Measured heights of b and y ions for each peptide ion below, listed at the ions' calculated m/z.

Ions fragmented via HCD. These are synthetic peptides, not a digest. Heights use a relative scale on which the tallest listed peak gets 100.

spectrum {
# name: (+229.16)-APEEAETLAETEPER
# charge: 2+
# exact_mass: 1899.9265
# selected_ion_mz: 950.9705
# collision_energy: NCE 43
1600.734 ... 4 [y14]; 1503.681 ... 1 [y13]; 1374.638 ... 2 [y12]; 1270.636 ... 1 [b10]
1245.596 ... 6 [y11]; 1174.559 ... 3 [y10]; 1141.594 ... 2 [b9]; 1070.557 ... 3 [b8]
1045.516 ... 8 [y9]; 957.473 ... 11 [b7]; 944.468 ... 5 [y8]; 856.425 ... 15 [b6]
831.384 ... 7 [y7]; 760.347 ... 4 [y6]; 752.344 ... 4 [y13 2+]; 727.382 ... 14 [b5]
656.345 ... 23 [b4]; 631.305 ... 23 [y5]; 623.302 ... 2 [y11 2+]; 530.257 ... 8 [y4]
527.303 ... 14 [b3]; 401.214 ... 100 [y3]; 398.260 ... 4 [b2]; 304.162 ... 4 [y2]
301.207 ... 89 [b1]; 175.119 ... 79 [y1]
}

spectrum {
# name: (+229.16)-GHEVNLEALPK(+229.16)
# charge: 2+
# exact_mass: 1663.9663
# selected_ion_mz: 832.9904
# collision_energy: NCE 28
1378.789 ... 2 [y10]; 1241.730 ... 5 [y9]; 1192.652 ... 39 [b9]; 1112.688 ... 9 [y8]
1079.568 ... 20 [b8]; 1013.619 ... 10 [y7]; 1008.531 ... 19 [b7]; 899.576 ... 6 [y6]
879.489 ... 10 [b6]; 786.492 ... 9 [y5]; 766.405 ... 11 [b5]; 689.898 ... 5 [y10 2+]
657.450 ... 15 [y4]; 652.362 ... 14 [b4]; 596.830 ... 1 [b9 2+]; 586.413 ... 12 [y3]
553.293 ... 22 [b3]; 540.288 ... 10 [b8 2+]; 504.769 ... 6 [b7 2+]; 473.328 ... 100 [y2]
440.248 ... 2 [b6 2+]; 424.251 ... 9 [b2]; 383.706 ... 1 [b5 2+]; 376.276 ... 6 [y1]
287.192 ... 4 [b1]
}

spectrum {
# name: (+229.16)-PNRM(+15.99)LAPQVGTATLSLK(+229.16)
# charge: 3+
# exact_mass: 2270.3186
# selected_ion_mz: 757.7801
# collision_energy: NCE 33
1343.810 ... 4 [y11]; 1118.698 ... 11 [y9]; 1019.630 ... 33 [y8]; 962.608 ... 11 [y7]
928.524 ... 15 [b6]; 891.990 ... 7 [b15 2+]; 861.561 ... 22 [y6]; 848.474 ... 11 [b14 2+]
791.932 ... 26 [b13 2+]; 790.524 ... 56 [y5]; 741.408 ... 26 [b12 2+]; 705.890 ... 26 [b11 2+]
689.476 ... 44 [y4]; 672.408 ... 11 [y11 2+]; 655.366 ... 19 [b10 2+]; 626.855 ... 22 [b9 2+]
577.321 ... 33 [b8 2+]; 576.392 ... 100 [y3]; 513.292 ... 4 [b7 2+]; 489.360 ... 41 [y2]
464.765 ... 19 [b6 2+]; 429.247 ... 7 [b5 2+]; 376.276 ... 59 [y1]
}

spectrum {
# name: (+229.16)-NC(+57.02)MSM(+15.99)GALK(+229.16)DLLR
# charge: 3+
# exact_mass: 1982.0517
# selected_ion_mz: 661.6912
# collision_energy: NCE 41
1114.715 ... 11 [y8]; 1057.693 ... 3 [y7]; 986.656 ... 5 [y6]; 791.893 ... 8 [b10 2+]
722.316 ... 26 [b4]; 635.284 ... 33 [b3]; 557.861 ... 22 [y8 2+]; 529.350 ... 5 [y7 2+]
516.314 ... 10 [y4]; 504.244 ... 55 [b2]; 493.832 ... 3 [y6 2+]; 401.287 ... 100 [y3]
344.213 ... 28 [b1]; 288.203 ... 9 [y2]; 175.119 ... 75 [y1]
}

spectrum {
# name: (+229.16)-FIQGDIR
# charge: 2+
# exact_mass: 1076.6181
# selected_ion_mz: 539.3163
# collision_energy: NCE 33
903.514 ... 5 [b6]; 790.430 ... 58 [b5]; 701.394 ... 6 [y6]; 675.403 ... 2 [b4]
618.381 ... 5 [b3]; 588.310 ... 3 [y5]; 490.323 ... 11 [b2]; 460.251 ... 3 [y4]
377.239 ... 13 [b1]; 288.203 ... 100 [y2]; 175.119 ... 25 [y1]
}

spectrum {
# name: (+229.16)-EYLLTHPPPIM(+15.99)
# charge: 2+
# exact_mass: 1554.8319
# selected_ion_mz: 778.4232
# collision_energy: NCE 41
986.551 ... 6 [b6]; 849.492 ... 63 [b5]; 748.444 ... 81 [b4]; 639.358 ... 4 [b9 2+]
635.360 ... 100 [b3]; 570.296 ... 22 [y5]; 522.276 ... 67 [b2]; 493.779 ... 6 [b6 2+]
473.243 ... 48 [y4]; 376.190 ... 15 [y3]; 359.213 ... 35 [b1]; 279.137 ... 7 [y2]
166.053 ... 17 [y1]
}

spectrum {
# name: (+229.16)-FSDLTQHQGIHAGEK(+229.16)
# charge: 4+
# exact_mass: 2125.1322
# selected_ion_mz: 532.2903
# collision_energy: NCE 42
1058.547 ... 1 [b7]; 940.541 ... 4 [y7]; 921.488 ... 12 [b6]; 883.520 ... 1 [y6]
793.429 ... 10 [b5]; 770.436 ... 11 [y5]; 692.382 ... 21 [b4]; 678.859 ... 4 [b10 2+]
633.377 ... 46 [y4]; 622.317 ... 27 [b9 2+]; 603.333 ... 7 [y9 2+]; 593.806 ... 15 [b8 2+]
579.298 ... 100 [b3]; 562.340 ... 62 [y3]; 534.804 ... 2 [y8 2+]; 529.777 ... 10 [b7 2+]
505.318 ... 16 [y2]; 470.774 ... 3 [y7 2+]; 464.271 ... 9 [b2]; 402.558 ... 3 [y9 3+]
385.722 ... 16 [y5 2+]; 377.239 ... 8 [b1]; 376.276 ... 40 [y1]; 253.163 ... 2 [y2 2+]
}

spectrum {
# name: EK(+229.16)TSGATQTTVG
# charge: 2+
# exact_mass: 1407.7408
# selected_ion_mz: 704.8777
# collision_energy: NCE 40
1032.552 ... 28 [b8]; 904.494 ... 68 [b7]; 803.446 ... 100 [b6]; 732.409 ... 41 [b5]
675.387 ... 31 [b4]; 588.355 ... 33 [b3]; 567.304 ... 6 [b9 2+]; 487.308 ... 76 [b2]
452.750 ... 18 [b7 2+]; 402.227 ... 10 [b6 2+]; 276.155 ... 7 [y3]; 175.108 ... 30 [y2]
}

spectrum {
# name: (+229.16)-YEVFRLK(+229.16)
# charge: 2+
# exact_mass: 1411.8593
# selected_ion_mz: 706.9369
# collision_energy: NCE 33
1037.598 ... 18 [b6]; 1020.640 ... 40 [y6]; 924.514 ... 31 [b5]; 891.598 ... 41 [y5]
792.529 ... 25 [y4]; 768.413 ... 20 [b4]; 645.461 ... 12 [y3]; 621.345 ... 35 [b3]
522.276 ... 96 [b2]; 519.303 ... 16 [b6 2+]; 510.824 ... 10 [y6 2+]; 489.360 ... 49 [y2]
462.761 ... 36 [b5 2+]; 446.303 ... 66 [y5 2+]; 393.234 ... 62 [b1]; 376.276 ... 100 [y1]
}

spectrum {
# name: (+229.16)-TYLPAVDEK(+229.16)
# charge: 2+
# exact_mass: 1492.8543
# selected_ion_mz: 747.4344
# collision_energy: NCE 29
1163.651 ... 14 [y8]; 1118.593 ... 8 [b8]; 1000.588 ... 13 [y7]; 989.551 ... 34 [b7]
887.504 ... 100 [y6]; 874.524 ... 8 [b6]; 790.451 ... 4 [y5]; 775.455 ... 7 [b5]
719.414 ... 6 [y4]; 704.418 ... 2 [b4]; 620.345 ... 12 [y3]; 607.365 ... 95 [b3]
505.318 ... 53 [y2]; 500.797 ... 2 [y7 2+]; 494.281 ... 33 [b2]; 444.255 ... 4 [y6 2+]
376.276 ... 16 [y1]; 331.218 ... 20 [b1]
}

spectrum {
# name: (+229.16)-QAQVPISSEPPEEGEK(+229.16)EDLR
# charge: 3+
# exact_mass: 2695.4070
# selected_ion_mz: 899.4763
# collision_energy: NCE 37
1830.892 ... 2 [y14]; 1527.785 ... 20 [y11]; 1430.732 ... 13 [y10]; 1333.680 ... 4 [y9]
1205.113 ... 6 [b18 2+]; 1204.637 ... 4 [y8]; 1170.100 ... 1 [y19 2+]; 1169.636 ... 15 [b9]
1075.594 ... 8 [y7]; 1070.552 ... 2 [y17 2+]; 1040.594 ... 4 [b8]; 1021.018 ... 12 [y16 2+]
972.492 ... 1 [y15 2+]; 953.562 ... 5 [b7]; 915.950 ... 3 [y14 2+]; 889.530 ... 4 [y5]
872.434 ... 2 [y13 2+]; 866.530 ... 8 [b6]; 828.918 ... 2 [y12 2+]; 764.396 ... 58 [y11 2+]
753.446 ... 3 [b5]; 715.870 ... 15 [y10 2+]; 667.344 ... 2 [y9 2+]; 656.393 ... 100 [b4]
602.822 ... 5 [y8 2+]; 557.324 ... 98 [b3]; 538.301 ... 8 [y7 2+]; 532.273 ... 1 [y4]
445.269 ... 3 [y5 2+]; 429.266 ... 23 [b2]; 403.230 ... 5 [y3]; 358.229 ... 26 [b1]
288.203 ... 96 [y2]; 175.119 ... 21 [y1]
}

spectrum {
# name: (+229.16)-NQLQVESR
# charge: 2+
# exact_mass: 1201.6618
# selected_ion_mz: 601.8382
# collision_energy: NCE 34
1028.557 ... 21 [b7]; 941.525 ... 46 [b6]; 859.463 ... 23 [y7]; 812.483 ... 34 [b5]
731.405 ... 21 [y6]; 713.414 ... 92 [b4]; 618.321 ... 14 [y5]; 585.356 ... 56 [b3]
490.262 ... 12 [y4]; 472.272 ... 74 [b2]; 391.194 ... 9 [y3]; 344.213 ... 30 [b1]
262.151 ... 100 [y2]; 175.119 ... 89 [y1]
}

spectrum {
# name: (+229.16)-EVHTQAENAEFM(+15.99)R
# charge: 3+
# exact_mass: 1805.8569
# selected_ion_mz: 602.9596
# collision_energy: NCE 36
1212.531 ... 2 [y10]; 1111.484 ... 3 [y9]; 1024.526 ... 1 [b7]; 983.425 ... 13 [y8]
912.388 ... 10 [y7]; 895.484 ... 2 [b6]; 824.446 ... 4 [b5]; 783.345 ... 12 [y6]
696.388 ... 17 [b4]; 675.299 ... 1 [y11 2+]; 669.828 ... 9 [b10 2+]; 669.302 ... 10 [y5]
605.307 ... 43 [b9 2+]; 598.265 ... 10 [y4]; 595.340 ... 59 [b3]; 569.788 ... 20 [b8 2+]
512.767 ... 23 [b7 2+]; 469.223 ... 12 [y3]; 458.281 ... 100 [b2]; 448.245 ... 42 [b6 2+]
412.727 ... 64 [b5 2+]; 359.213 ... 44 [b1]; 348.698 ... 64 [b4 2+]; 322.154 ... 3 [y2]
298.174 ... 88 [b3 2+]; 175.119 ... 19 [y1]
}